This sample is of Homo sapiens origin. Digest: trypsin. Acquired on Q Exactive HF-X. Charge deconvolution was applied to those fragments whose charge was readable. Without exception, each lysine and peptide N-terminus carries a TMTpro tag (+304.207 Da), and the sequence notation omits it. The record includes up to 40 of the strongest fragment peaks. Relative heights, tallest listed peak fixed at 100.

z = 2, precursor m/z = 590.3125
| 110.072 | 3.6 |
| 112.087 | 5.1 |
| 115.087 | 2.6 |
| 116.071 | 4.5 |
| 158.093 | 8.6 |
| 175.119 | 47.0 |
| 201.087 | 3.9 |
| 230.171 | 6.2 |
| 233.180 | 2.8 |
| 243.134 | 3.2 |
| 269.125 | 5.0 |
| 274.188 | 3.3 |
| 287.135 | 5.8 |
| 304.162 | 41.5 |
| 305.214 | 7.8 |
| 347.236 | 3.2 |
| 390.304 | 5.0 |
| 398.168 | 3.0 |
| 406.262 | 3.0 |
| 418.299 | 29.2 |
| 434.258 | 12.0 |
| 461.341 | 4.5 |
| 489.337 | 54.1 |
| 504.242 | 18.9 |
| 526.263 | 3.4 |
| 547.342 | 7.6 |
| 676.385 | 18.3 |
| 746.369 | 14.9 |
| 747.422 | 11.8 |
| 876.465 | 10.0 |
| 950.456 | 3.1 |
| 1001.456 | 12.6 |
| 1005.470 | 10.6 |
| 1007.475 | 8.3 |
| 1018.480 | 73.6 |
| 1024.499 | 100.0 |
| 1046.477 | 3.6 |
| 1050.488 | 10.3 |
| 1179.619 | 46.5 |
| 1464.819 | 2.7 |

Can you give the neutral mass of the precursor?
By the relation M = (m/z − 1.00728) × 2, M is 1178.610 Da.

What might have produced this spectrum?
ELEAEER - 0.99

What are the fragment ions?
y1 175.119; y2 304.162; y4 504.242; y6 746.369; b1 434.258; b2 547.342; b3 676.385; b4 747.422; b5 876.465; y1-NH3 158.093; y2-NH3 287.135; a1 406.262; parent 1179.619; immonium R-NH3 112.087; whole tag 305.214

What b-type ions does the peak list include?
b1, b2, b3, b4 and b5.

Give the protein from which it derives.
Large ribosomal subunit protein mL64 (GADD45GIP1, Q8TAE8), residues 84 to 90.